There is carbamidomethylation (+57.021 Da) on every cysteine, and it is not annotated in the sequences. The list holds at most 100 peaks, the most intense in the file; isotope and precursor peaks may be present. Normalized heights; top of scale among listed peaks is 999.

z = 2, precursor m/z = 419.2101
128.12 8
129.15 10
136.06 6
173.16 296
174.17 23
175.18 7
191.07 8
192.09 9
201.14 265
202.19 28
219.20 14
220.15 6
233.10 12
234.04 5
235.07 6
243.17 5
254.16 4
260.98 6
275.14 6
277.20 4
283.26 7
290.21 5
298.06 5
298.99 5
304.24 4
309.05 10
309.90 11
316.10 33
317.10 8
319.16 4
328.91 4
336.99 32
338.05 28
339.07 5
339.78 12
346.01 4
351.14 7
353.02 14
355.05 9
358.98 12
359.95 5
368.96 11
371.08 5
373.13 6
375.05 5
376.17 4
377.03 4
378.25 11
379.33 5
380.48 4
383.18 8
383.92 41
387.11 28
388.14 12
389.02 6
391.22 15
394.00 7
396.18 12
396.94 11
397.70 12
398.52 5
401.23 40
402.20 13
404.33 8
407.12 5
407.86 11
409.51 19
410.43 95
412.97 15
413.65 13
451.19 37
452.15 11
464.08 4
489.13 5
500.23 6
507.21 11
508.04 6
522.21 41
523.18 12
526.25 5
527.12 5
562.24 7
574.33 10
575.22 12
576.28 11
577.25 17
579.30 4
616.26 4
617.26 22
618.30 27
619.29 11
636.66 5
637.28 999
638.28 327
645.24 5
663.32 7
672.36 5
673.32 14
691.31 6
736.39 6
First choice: TVDALM[Dioxidation]R
ID confidence: 90%
Chemical formula: C33H60N10O13S
Monoisotopic mass: 836.4062 Da
Mass error: -0.7 ppm
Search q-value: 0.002
Organism: Escherichia coli
Observed mass: 836.406 Da
Order not shown by the fragments: T1-V2, L5-R7
Ions assigned: 451.19 = y(3) | 522.21 = y(4) | 637.28 = y(5) | 201.14 = b(2) | 316.10 = b(3) | 387.11 = b(4) | 173.16 = a(2) | 410.43 = precursor-H2O^2 | 452.15 = y(3) iso1 | 523.18 = y(4) iso1 | 638.28 = y(5) iso1

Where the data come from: Species of origin: Escherichia coli. The sample: method: C18 nanoLC, Orbitrap Fusion Lumos, positive mode, DDA CID. The protease here was trypsin. The fragmentation method was CID. MS2 resolution: low (0.5 m/z tolerance).